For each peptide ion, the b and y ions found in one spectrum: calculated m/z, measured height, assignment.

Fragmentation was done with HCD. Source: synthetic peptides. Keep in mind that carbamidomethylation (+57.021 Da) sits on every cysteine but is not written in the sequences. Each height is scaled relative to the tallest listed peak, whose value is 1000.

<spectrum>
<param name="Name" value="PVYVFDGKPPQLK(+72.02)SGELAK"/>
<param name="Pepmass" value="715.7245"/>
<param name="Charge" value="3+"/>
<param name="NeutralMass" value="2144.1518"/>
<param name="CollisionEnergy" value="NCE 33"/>
<peak_list>
<ion mass_to_charge="147.113" i="319" ion="y(1)"/>
<ion mass_to_charge="197.128" i="618" ion="b(2)"/>
<ion mass_to_charge="218.150" i="155" ion="y(2)"/>
<ion mass_to_charge="331.234" i="95" ion="y(3)"/>
<ion mass_to_charge="360.192" i="383" ion="b(3)"/>
<ion mass_to_charge="459.260" i="93" ion="b(4)"/>
<ion mass_to_charge="459.269" i="93" ion="y(8)++"/>
<ion mass_to_charge="517.298" i="33" ion="y(5)"/>
<ion mass_to_charge="571.824" i="53" ion="y(10)++"/>
<ion mass_to_charge="604.330" i="215" ion="y(6)"/>
<ion mass_to_charge="620.351" i="381" ion="y(11)++"/>
<ion mass_to_charge="712.909" i="95" ion="y(13)++"/>
<ion mass_to_charge="770.422" i="39" ion="y(14)++"/>
<ion mass_to_charge="804.446" i="82" ion="y(7)"/>
<ion mass_to_charge="843.957" i="130" ion="y(15)++"/>
<ion mass_to_charge="893.491" i="50" ion="y(16)++"/>
<ion mass_to_charge="917.530" i="109" ion="y(8)"/>
<ion mass_to_charge="975.023" i="95" ion="y(17)++"/>
<ion mass_to_charge="1003.525" i="35" ion="b(9)"/>
<ion mass_to_charge="1024.557" i="65" ion="y(18)++"/>
<ion mass_to_charge="1142.642" i="147" ion="y(10)"/>
<ion mass_to_charge="1239.694" i="1000" ion="y(11)"/>
<ion mass_to_charge="1424.811" i="40" ion="y(13)"/>
</peak_list>
</spectrum>

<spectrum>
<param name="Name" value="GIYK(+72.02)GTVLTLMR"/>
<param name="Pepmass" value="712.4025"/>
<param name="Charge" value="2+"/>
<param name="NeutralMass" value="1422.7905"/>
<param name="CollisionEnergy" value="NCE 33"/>
<peak_list>
<ion mass_to_charge="171.113" i="47" ion="b(2)"/>
<ion mass_to_charge="175.119" i="106" ion="y(1)"/>
<ion mass_to_charge="306.159" i="50" ion="y(2)"/>
<ion mass_to_charge="334.176" i="44" ion="b(3)"/>
<ion mass_to_charge="417.249" i="5" ion="y(7)++"/>
<ion mass_to_charge="419.243" i="42" ion="y(3)"/>
<ion mass_to_charge="520.291" i="112" ion="y(4)"/>
<ion mass_to_charge="534.292" i="12" ion="b(4)"/>
<ion mass_to_charge="545.818" i="29" ion="y(9)++"/>
<ion mass_to_charge="591.314" i="5" ion="b(5)"/>
<ion mass_to_charge="627.350" i="20" ion="y(10)++"/>
<ion mass_to_charge="633.375" i="166" ion="y(5)"/>
<ion mass_to_charge="732.444" i="130" ion="y(6)"/>
<ion mass_to_charge="833.491" i="151" ion="y(7)"/>
<ion mass_to_charge="890.513" i="1000" ion="y(8)"/>
<ion mass_to_charge="1090.629" i="285" ion="y(9)"/>
<ion mass_to_charge="1253.692" i="138" ion="y(10)"/>
</peak_list>
</spectrum>

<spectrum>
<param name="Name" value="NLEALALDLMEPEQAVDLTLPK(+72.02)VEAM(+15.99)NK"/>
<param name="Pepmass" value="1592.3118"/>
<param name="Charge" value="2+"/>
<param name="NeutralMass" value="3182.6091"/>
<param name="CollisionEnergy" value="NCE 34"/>
<peak_list>
<ion mass_to_charge="228.134" i="385" ion="b(2)"/>
<ion mass_to_charge="261.156" i="109" ion="y(2)"/>
<ion mass_to_charge="357.177" i="344" ion="b(3)"/>
<ion mass_to_charge="428.214" i="615" ion="b(4)"/>
<ion mass_to_charge="479.228" i="220" ion="y(4)"/>
<ion mass_to_charge="541.298" i="363" ion="b(5)"/>
<ion mass_to_charge="608.271" i="356" ion="y(5)"/>
<ion mass_to_charge="612.335" i="410" ion="b(6)"/>
<ion mass_to_charge="707.339" i="150" ion="y(6)"/>
<ion mass_to_charge="725.419" i="132" ion="b(7)"/>
<ion mass_to_charge="840.446" i="424" ion="b(8)"/>
<ion mass_to_charge="937.482" i="118" ion="y(16)++"/>
<ion mass_to_charge="953.530" i="129" ion="b(9)"/>
<ion mass_to_charge="1004.508" i="1000" ion="y(8)"/>
<ion mass_to_charge="1117.592" i="195" ion="y(9)"/>
</peak_list>
</spectrum>

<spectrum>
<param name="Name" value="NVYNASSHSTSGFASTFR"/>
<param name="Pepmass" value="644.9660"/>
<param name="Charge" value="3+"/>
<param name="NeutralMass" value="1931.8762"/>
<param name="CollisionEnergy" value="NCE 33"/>
<peak_list>
<ion mass_to_charge="175.119" i="294" ion="y(1)"/>
<ion mass_to_charge="214.119" i="626" ion="b(2)"/>
<ion mass_to_charge="322.187" i="41" ion="y(2)"/>
<ion mass_to_charge="377.182" i="140" ion="b(3)"/>
<ion mass_to_charge="423.235" i="71" ion="y(3)"/>
<ion mass_to_charge="510.267" i="273" ion="y(4)"/>
<ion mass_to_charge="562.262" i="27" ion="b(5)"/>
<ion mass_to_charge="581.304" i="292" ion="y(5)"/>
<ion mass_to_charge="599.286" i="271" ion="y(11)++"/>
<ion mass_to_charge="642.802" i="129" ion="y(12)++"/>
<ion mass_to_charge="686.318" i="177" ion="y(13)++"/>
<ion mass_to_charge="721.837" i="264" ion="y(14)++"/>
<ion mass_to_charge="728.373" i="97" ion="y(6)"/>
<ion mass_to_charge="778.858" i="410" ion="y(15)++"/>
<ion mass_to_charge="785.394" i="260" ion="y(7)"/>
<ion mass_to_charge="860.390" i="1000" ion="y(16)++"/>
<ion mass_to_charge="872.426" i="416" ion="y(8)"/>
<ion mass_to_charge="909.924" i="30" ion="y(17)++"/>
<ion mass_to_charge="973.474" i="562" ion="y(9)"/>
<ion mass_to_charge="1060.506" i="992" ion="y(10)"/>
<ion mass_to_charge="1197.565" i="322" ion="y(11)"/>
<ion mass_to_charge="1205.518" i="26" ion="b(12)"/>
<ion mass_to_charge="1284.597" i="221" ion="y(12)"/>
<ion mass_to_charge="1371.629" i="143" ion="y(13)"/>
<ion mass_to_charge="1442.666" i="86" ion="y(14)"/>
</peak_list>
</spectrum>

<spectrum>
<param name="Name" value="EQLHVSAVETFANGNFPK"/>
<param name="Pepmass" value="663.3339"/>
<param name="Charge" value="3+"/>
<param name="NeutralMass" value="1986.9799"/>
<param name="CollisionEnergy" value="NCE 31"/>
<peak_list>
<ion mass_to_charge="147.113" i="819" ion="y(1)"/>
<ion mass_to_charge="244.166" i="611" ion="y(2)"/>
<ion mass_to_charge="258.108" i="184" ion="b(2)"/>
<ion mass_to_charge="304.164" i="87" ion="b(5)++"/>
<ion mass_to_charge="371.193" i="262" ion="b(3)"/>
<ion mass_to_charge="383.198" i="405" ion="b(7)++"/>
<ion mass_to_charge="391.234" i="288" ion="y(3)"/>
<ion mass_to_charge="498.251" i="243" ion="y(9)++"/>
<ion mass_to_charge="505.277" i="227" ion="y(4)"/>
<ion mass_to_charge="508.251" i="353" ion="b(4)"/>
<ion mass_to_charge="562.298" i="202" ion="y(5)"/>
<ion mass_to_charge="562.772" i="28" ion="y(10)++"/>
<ion mass_to_charge="607.320" i="249" ion="b(5)"/>
<ion mass_to_charge="612.306" i="27" ion="y(11)++"/>
<ion mass_to_charge="676.341" i="441" ion="y(6)"/>
<ion mass_to_charge="691.341" i="34" ion="y(13)++"/>
<ion mass_to_charge="694.352" i="130" ion="b(6)"/>
<ion mass_to_charge="740.875" i="57" ion="y(14)++"/>
<ion mass_to_charge="742.362" i="59" ion="b(14)++"/>
<ion mass_to_charge="747.378" i="1000" ion="y(7)"/>
<ion mass_to_charge="765.389" i="600" ion="b(7)"/>
<ion mass_to_charge="799.384" i="323" ion="b(15)++"/>
<ion mass_to_charge="864.457" i="466" ion="b(8)"/>
<ion mass_to_charge="894.447" i="329" ion="y(8)"/>
<ion mass_to_charge="993.500" i="245" ion="b(9)"/>
<ion mass_to_charge="995.495" i="150" ion="y(9)"/>
<ion mass_to_charge="1094.548" i="20" ion="b(10)"/>
<ion mass_to_charge="1124.537" i="52" ion="y(10)"/>
<ion mass_to_charge="1223.605" i="49" ion="y(11)"/>
<ion mass_to_charge="1294.643" i="117" ion="y(12)"/>
<ion mass_to_charge="1483.718" i="24" ion="b(14)"/>
</peak_list>
</spectrum>

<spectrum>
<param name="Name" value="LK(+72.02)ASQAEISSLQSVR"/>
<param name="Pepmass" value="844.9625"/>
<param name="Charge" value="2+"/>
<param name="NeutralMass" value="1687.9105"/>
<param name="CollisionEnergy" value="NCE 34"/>
<peak_list>
<ion mass_to_charge="175.119" i="231" ion="y(1)"/>
<ion mass_to_charge="274.187" i="32" ion="y(2)"/>
<ion mass_to_charge="314.207" i="673" ion="b(2)"/>
<ion mass_to_charge="361.219" i="71" ion="y(3)"/>
<ion mass_to_charge="385.245" i="297" ion="b(3)"/>
<ion mass_to_charge="472.277" i="24" ion="b(4)"/>
<ion mass_to_charge="489.278" i="57" ion="y(4)"/>
<ion mass_to_charge="602.362" i="66" ion="y(5)"/>
<ion mass_to_charge="671.372" i="36" ion="b(6)"/>
<ion mass_to_charge="689.394" i="101" ion="y(6)"/>
<ion mass_to_charge="776.426" i="436" ion="y(7)"/>
<ion mass_to_charge="889.510" i="346" ion="y(8)"/>
<ion mass_to_charge="1018.553" i="407" ion="y(9)"/>
<ion mass_to_charge="1089.590" i="533" ion="y(10)"/>
<ion mass_to_charge="1200.647" i="134" ion="b(11)"/>
<ion mass_to_charge="1217.648" i="216" ion="y(11)"/>
<ion mass_to_charge="1304.680" i="620" ion="y(12)"/>
<ion mass_to_charge="1375.718" i="1000" ion="y(13)"/>
</peak_list>
</spectrum>

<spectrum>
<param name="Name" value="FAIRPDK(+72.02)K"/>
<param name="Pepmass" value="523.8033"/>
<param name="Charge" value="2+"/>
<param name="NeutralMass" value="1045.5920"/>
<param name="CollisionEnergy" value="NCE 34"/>
<peak_list>
<ion mass_to_charge="147.113" i="250" ion="y(1)"/>
<ion mass_to_charge="219.113" i="148" ion="b(2)"/>
<ion mass_to_charge="332.197" i="12" ion="b(3)"/>
<ion mass_to_charge="347.229" i="724" ion="y(2)"/>
<ion mass_to_charge="358.208" i="10" ion="y(5)++"/>
<ion mass_to_charge="414.751" i="52" ion="y(6)++"/>
<ion mass_to_charge="450.269" i="146" ion="y(7)++"/>
<ion mass_to_charge="462.256" i="14" ion="y(3)"/>
<ion mass_to_charge="488.298" i="105" ion="b(4)"/>
<ion mass_to_charge="559.309" i="128" ion="y(4)"/>
<ion mass_to_charge="700.378" i="1000" ion="b(6)"/>
<ion mass_to_charge="715.410" i="114" ion="y(5)"/>
<ion mass_to_charge="828.494" i="286" ion="y(6)"/>
<ion mass_to_charge="899.531" i="237" ion="y(7)"/>
<ion mass_to_charge="900.494" i="151" ion="b(7)"/>
</peak_list>
</spectrum>

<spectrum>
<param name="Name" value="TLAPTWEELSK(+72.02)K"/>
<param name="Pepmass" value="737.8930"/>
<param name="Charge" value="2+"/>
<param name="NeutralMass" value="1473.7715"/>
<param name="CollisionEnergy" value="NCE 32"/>
<peak_list>
<ion mass_to_charge="147.113" i="262" ion="y(1)"/>
<ion mass_to_charge="215.139" i="1000" ion="b(2)"/>
<ion mass_to_charge="286.176" i="174" ion="b(3)"/>
<ion mass_to_charge="347.229" i="76" ion="y(2)"/>
<ion mass_to_charge="434.261" i="78" ion="y(3)"/>
<ion mass_to_charge="484.277" i="4" ion="b(5)"/>
<ion mass_to_charge="496.258" i="12" ion="y(7)++"/>
<ion mass_to_charge="547.345" i="112" ion="y(4)"/>
<ion mass_to_charge="595.309" i="368" ion="y(9)++"/>
<ion mass_to_charge="630.827" i="18" ion="y(10)++"/>
<ion mass_to_charge="676.388" i="127" ion="y(5)"/>
<ion mass_to_charge="687.369" i="5" ion="y(11)++"/>
<ion mass_to_charge="799.398" i="7" ion="b(7)"/>
<ion mass_to_charge="805.430" i="229" ion="y(6)"/>
<ion mass_to_charge="991.509" i="335" ion="y(7)"/>
<ion mass_to_charge="1041.525" i="62" ion="b(9)"/>
<ion mass_to_charge="1092.557" i="143" ion="y(8)"/>
<ion mass_to_charge="1189.610" i="417" ion="y(9)"/>
<ion mass_to_charge="1260.647" i="157" ion="y(10)"/>
</peak_list>
</spectrum>

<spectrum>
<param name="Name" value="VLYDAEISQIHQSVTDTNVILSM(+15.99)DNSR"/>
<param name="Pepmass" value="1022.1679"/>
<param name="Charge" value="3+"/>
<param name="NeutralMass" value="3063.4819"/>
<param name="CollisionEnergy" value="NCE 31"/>
<peak_list>
<ion mass_to_charge="175.119" i="377" ion="y(1)"/>
<ion mass_to_charge="213.160" i="1000" ion="b(2)"/>
<ion mass_to_charge="376.194" i="248" ion="y(3)"/>
<ion mass_to_charge="376.223" i="61" ion="b(3)"/>
<ion mass_to_charge="419.690" i="28" ion="y(7)++"/>
<ion mass_to_charge="491.221" i="199" ion="y(4)"/>
<ion mass_to_charge="562.287" i="124" ion="b(5)"/>
<ion mass_to_charge="582.788" i="43" ion="y(10)++"/>
<ion mass_to_charge="633.311" i="14" ion="y(11)++"/>
<ion mass_to_charge="691.330" i="190" ion="b(6)"/>
<ion mass_to_charge="725.288" i="565" ion="y(6)"/>
<ion mass_to_charge="792.407" i="30" ion="b(14)++"/>
<ion mass_to_charge="838.372" i="840" ion="y(7)"/>
<ion mass_to_charge="900.444" i="146" ion="b(16)++"/>
<ion mass_to_charge="950.968" i="64" ion="b(17)++"/>
<ion mass_to_charge="951.456" i="994" ion="y(8)"/>
<ion mass_to_charge="1050.525" i="115" ion="y(9)"/>
<ion mass_to_charge="1057.524" i="125" ion="b(19)++"/>
<ion mass_to_charge="1131.045" i="346" ion="y(20)++"/>
<ion mass_to_charge="1164.568" i="270" ion="y(10)"/>
<ion mass_to_charge="1170.608" i="82" ion="b(21)++"/>
<ion mass_to_charge="1187.587" i="493" ion="y(21)++"/>
<ion mass_to_charge="1265.615" i="66" ion="y(11)"/>
<ion mass_to_charge="1287.641" i="21" ion="b(23)++"/>
<ion mass_to_charge="1345.140" i="20" ion="y(24)++"/>
<ion mass_to_charge="1345.155" i="29" ion="b(24)++"/>
<ion mass_to_charge="1397.706" i="26" ion="b(12)"/>
<ion mass_to_charge="1426.672" i="740" ion="y(25)++"/>
<ion mass_to_charge="1481.690" i="75" ion="y(13)"/>
<ion mass_to_charge="1484.738" i="69" ion="b(13)"/>
</peak_list>
</spectrum>

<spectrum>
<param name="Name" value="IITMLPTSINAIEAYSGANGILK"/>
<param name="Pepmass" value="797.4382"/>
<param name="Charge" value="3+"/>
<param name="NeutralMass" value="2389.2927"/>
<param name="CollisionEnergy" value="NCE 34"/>
<peak_list>
<ion mass_to_charge="147.113" i="216" ion="y(1)"/>
<ion mass_to_charge="187.144" i="68" ion="y(3)++"/>
<ion mass_to_charge="227.175" i="526" ion="b(2)"/>
<ion mass_to_charge="260.197" i="225" ion="y(2)"/>
<ion mass_to_charge="328.223" i="503" ion="b(3)"/>
<ion mass_to_charge="373.281" i="36" ion="y(3)"/>
<ion mass_to_charge="430.302" i="165" ion="y(4)"/>
<ion mass_to_charge="459.264" i="605" ion="b(4)"/>
<ion mass_to_charge="544.345" i="343" ion="y(5)"/>
<ion mass_to_charge="572.348" i="309" ion="b(5)"/>
<ion mass_to_charge="615.382" i="156" ion="y(6)"/>
<ion mass_to_charge="669.400" i="84" ion="b(6)"/>
<ion mass_to_charge="672.404" i="683" ion="y(7)"/>
<ion mass_to_charge="759.436" i="1000" ion="y(8)"/>
<ion mass_to_charge="857.480" i="84" ion="b(8)"/>
<ion mass_to_charge="922.499" i="758" ion="y(9)"/>
<ion mass_to_charge="970.564" i="55" ion="b(9)"/>
<ion mass_to_charge="993.536" i="730" ion="y(10)"/>
<ion mass_to_charge="1084.607" i="72" ion="b(10)"/>
<ion mass_to_charge="1122.579" i="907" ion="y(11)"/>
<ion mass_to_charge="1155.644" i="311" ion="b(11)"/>
<ion mass_to_charge="1235.663" i="261" ion="y(12)"/>
<ion mass_to_charge="1306.700" i="96" ion="y(13)"/>
<ion mass_to_charge="1420.743" i="157" ion="y(14)"/>
<ion mass_to_charge="1533.827" i="51" ion="y(15)"/>
</peak_list>
</spectrum>

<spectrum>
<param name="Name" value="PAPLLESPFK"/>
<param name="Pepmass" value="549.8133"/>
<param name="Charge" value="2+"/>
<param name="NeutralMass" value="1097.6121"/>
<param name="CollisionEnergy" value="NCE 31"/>
<peak_list>
<ion mass_to_charge="147.113" i="214" ion="y(1)"/>
<ion mass_to_charge="169.097" i="748" ion="b(2)"/>
<ion mass_to_charge="266.150" i="174" ion="b(3)"/>
<ion mass_to_charge="294.181" i="59" ion="y(2)"/>
<ion mass_to_charge="304.158" i="38" ion="y(5)++"/>
<ion mass_to_charge="379.234" i="143" ion="b(4)"/>
<ion mass_to_charge="391.234" i="242" ion="y(3)"/>
<ion mass_to_charge="417.242" i="9" ion="y(7)++"/>
<ion mass_to_charge="465.768" i="1000" ion="y(8)++"/>
<ion mass_to_charge="478.266" i="345" ion="y(4)"/>
<ion mass_to_charge="492.318" i="23" ion="b(5)"/>
<ion mass_to_charge="501.287" i="75" ion="y(9)++"/>
<ion mass_to_charge="607.309" i="179" ion="y(5)"/>
<ion mass_to_charge="621.361" i="13" ion="b(6)"/>
<ion mass_to_charge="708.393" i="7" ion="b(7)"/>
<ion mass_to_charge="720.393" i="788" ion="y(6)"/>
<ion mass_to_charge="833.477" i="368" ion="y(7)"/>
<ion mass_to_charge="930.529" i="771" ion="y(8)"/>
<ion mass_to_charge="1001.567" i="143" ion="y(9)"/>
</peak_list>
</spectrum>